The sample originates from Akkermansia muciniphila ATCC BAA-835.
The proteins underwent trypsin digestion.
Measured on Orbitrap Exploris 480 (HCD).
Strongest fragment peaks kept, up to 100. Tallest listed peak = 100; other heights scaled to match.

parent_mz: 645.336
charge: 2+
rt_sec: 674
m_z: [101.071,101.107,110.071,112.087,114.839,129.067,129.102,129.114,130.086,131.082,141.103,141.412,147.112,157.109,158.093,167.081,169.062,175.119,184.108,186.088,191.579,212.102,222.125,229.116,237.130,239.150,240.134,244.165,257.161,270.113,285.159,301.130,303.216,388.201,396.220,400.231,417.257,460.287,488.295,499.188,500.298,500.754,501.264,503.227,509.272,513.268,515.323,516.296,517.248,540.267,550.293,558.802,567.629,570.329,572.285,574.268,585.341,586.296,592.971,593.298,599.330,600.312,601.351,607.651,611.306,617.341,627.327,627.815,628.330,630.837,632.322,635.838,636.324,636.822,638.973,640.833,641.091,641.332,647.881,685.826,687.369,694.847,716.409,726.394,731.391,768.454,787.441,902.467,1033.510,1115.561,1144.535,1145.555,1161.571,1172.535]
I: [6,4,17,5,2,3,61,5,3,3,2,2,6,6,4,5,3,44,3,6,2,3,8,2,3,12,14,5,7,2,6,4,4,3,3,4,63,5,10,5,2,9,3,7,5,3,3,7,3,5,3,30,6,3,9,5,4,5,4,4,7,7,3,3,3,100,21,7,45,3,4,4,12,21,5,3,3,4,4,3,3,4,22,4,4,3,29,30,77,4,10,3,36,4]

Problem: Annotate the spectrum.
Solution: 1033.510 = y10; 175.119 = y1; 1161.571 = y11; 902.467 = y9; 787.441 = y8; 716.409 = y7; 636.822 = precursor-NH3++; 240.134 = b2-NH3; 239.150 = b2-H2O; 636.324 = precursor-H2O++; 1144.535 = y11-NH3; 572.285 = y11-H2O++; 503.227 = b4; 257.161 = b2; 157.109 = y1-H2O; 186.088 = GQ internal; 101.071 = immonium Q; 129.114 = immonium R; 460.287 = y4; 112.087 = immonium R-NH3; 574.268 = b5; 101.107 = a1; 1115.561 = b11; 158.093 = y1-NH3; 388.201 = b3; 129.067 = AG internal; 570.329 = y5-H2O

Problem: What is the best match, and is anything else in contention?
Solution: KQMDAAGQALTR
Certainty: confident, 99%
Alternatives: none found